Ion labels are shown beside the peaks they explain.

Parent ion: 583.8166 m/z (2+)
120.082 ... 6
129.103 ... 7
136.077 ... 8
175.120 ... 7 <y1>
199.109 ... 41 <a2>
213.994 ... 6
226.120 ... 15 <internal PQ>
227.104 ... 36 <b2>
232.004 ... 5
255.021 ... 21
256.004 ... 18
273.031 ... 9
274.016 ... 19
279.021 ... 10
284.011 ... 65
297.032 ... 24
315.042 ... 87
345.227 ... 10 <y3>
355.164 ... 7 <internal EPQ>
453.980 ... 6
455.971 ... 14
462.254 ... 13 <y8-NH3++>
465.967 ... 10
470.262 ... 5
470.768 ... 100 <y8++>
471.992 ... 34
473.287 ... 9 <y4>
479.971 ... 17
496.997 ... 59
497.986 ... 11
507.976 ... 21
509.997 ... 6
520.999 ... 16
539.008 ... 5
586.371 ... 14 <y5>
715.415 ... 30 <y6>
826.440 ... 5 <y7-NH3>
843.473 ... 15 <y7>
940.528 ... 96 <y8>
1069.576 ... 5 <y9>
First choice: PEPQELQGIR
Est. probability: 0.99
Modifications: none; Elemental formula: C50H83N15O17; Precursor mass error: +8.1 ppm; Share of listed intensity explained: 45%; From protein: Ras and Rab interactor 1 (RIN1, Q13671); Residues: 394-403; Taxon: Homo sapiens; Neutral mass: 1165.619 Da; Residues whose order the peaks leave open: G8-I9

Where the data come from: Species sampled: Homo sapiens. Ion dissociation was performed by HCD.